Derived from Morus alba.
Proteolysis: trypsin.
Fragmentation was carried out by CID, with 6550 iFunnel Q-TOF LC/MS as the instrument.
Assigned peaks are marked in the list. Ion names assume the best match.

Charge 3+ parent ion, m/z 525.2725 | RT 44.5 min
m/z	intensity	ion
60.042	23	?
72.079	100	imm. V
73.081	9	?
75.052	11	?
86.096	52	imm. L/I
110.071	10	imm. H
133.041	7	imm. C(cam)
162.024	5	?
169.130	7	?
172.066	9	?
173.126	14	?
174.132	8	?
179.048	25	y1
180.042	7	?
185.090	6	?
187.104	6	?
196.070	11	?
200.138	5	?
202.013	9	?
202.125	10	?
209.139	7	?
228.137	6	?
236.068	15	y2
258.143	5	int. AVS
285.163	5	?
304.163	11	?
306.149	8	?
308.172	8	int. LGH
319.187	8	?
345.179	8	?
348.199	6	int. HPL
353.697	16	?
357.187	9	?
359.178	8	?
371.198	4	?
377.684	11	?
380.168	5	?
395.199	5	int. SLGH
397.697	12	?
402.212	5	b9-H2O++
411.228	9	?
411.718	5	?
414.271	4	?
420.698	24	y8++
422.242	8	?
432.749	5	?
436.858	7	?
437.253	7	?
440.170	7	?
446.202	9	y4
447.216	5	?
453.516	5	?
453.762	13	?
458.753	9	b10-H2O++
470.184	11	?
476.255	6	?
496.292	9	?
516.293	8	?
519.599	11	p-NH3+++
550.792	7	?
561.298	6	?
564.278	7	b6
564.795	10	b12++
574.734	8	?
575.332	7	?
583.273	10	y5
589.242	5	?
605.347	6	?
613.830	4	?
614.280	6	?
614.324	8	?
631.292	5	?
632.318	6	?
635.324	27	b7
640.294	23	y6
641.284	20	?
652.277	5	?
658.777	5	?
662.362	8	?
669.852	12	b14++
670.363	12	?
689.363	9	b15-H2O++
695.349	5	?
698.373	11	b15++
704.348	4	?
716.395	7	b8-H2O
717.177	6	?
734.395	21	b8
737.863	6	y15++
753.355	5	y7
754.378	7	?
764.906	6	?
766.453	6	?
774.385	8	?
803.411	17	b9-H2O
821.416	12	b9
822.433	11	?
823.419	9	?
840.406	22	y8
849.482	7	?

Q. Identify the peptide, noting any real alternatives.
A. VNVHGGAVSLGHPLGC[Carbamidomethyl] (prob. 90%)

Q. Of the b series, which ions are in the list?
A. b6, b7, b8, b9, b12, b14 and b15.